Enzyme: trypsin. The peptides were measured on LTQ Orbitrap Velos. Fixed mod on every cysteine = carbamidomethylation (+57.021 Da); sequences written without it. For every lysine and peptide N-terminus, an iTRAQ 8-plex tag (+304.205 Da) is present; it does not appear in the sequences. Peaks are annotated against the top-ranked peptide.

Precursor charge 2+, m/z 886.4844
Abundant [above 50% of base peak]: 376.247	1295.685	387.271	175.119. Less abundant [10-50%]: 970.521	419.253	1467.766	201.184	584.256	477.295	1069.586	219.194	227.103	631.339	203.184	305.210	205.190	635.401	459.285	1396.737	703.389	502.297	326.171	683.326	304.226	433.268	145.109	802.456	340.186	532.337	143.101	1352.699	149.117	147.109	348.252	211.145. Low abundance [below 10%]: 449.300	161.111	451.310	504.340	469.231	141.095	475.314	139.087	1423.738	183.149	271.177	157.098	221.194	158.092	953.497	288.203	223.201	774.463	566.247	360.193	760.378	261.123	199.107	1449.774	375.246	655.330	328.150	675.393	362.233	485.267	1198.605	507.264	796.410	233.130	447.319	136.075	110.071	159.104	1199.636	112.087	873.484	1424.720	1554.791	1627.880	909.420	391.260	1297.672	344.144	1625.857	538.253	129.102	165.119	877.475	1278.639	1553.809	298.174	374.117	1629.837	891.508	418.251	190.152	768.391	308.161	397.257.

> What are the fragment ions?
{"112.087": "immonium R-NH3", "158.092": "y1-NH3", "175.119": "y1", "183.149": "int PL-CO", "199.107": "int TP", "211.145": "int PL", "227.103": "int PE", "271.177": "y2-NH3", "288.203": "y2", "305.210": "whole tag", "308.161": "int PEV-H2O", "326.171": "int PEV", "328.150": "int TPE", "340.186": "int PLE", "344.144": "int EDV", "348.252": "a1", "374.117": "int EED", "376.247": "b1", "387.271": "y3", "449.300": "a2", "459.285": "b2-H2O", "469.231": "int PLEE", "477.295": "b2", "485.267": "y4-NH3", "502.297": "y4", "584.256": "int PLEED", "631.339": "y5", "675.393": "a4", "683.326": "int PLEEDV", "703.389": "b4", "760.378": "y6", "774.463": "a5", "802.456": "b5", "877.475": "p-H2O++", "953.497": "y8-NH3", "970.521": "y8", "1069.586": "y9", "1278.639": "y11-NH3", "1295.685": "y11", "1396.737": "y12"}

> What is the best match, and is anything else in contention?
ATPEVPLEEDVLR
ID confidence: very strong, 99%
Runners-up: n/a

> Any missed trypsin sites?
It has none.

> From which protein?
Transmembrane protein (PHATRDRAFT_49472, B7GAQ0), residues 434 to 446.

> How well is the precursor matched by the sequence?
The m/z should be 886.4908 in theory, so the error is -7.2 ppm.